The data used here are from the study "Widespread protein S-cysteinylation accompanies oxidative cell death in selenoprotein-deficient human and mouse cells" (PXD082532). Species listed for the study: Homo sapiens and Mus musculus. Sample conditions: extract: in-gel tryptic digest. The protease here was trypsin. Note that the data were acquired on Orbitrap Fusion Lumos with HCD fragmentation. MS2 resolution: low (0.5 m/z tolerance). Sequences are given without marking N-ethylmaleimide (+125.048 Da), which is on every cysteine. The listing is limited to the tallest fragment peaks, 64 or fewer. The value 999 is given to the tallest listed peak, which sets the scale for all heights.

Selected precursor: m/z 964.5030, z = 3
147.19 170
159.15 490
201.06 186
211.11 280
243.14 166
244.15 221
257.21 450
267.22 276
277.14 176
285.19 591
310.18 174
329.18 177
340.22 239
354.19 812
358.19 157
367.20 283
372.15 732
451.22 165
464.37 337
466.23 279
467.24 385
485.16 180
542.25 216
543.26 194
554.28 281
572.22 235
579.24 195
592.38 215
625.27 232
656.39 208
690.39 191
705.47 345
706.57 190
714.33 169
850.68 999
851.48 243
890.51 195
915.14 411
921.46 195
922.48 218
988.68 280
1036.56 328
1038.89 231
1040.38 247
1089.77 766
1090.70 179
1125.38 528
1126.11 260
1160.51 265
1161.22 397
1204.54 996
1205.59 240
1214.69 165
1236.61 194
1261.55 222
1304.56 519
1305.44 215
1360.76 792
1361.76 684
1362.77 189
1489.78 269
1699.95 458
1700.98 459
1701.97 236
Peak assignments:
- y1, 147.19
- y2-NH3 or b4++, 243.14
- a2, 257.21
- b2-H2O, 267.22
- b2, 285.19
- b3-H2O, 354.19
- b3, 372.15
- y4, 464.37
- b4-H2O, 467.24
- b4, 485.16
- b5-H2O, 554.28
- b5, 572.22
- y5, 592.38
- b6-H2O, 625.27
- y6, 705.47
- y6 isotope, 706.57
- b7, 714.33
- y15++, 850.68
- y16++, 915.14
- y8, 921.46
- y17++, 988.68
- y9, 1036.56
- y18++, 1038.89
- y19++, 1089.77
- y20++, 1125.38
- y21++, 1160.51
- y22++, 1204.54
- b22++, 1214.69
- y24++, 1304.56
- y12, 1360.76
- y12 isotope, 1361.76
- y13, 1489.78
- y15, 1699.95
- y15 isotope, 1700.98
Sequence: (+42.01)-LESLSAATTFEPLEPVKDTDIQGFLK
Probability correct: 80%
Alternatives: none found
Measured neutral mass: 2890.487 Da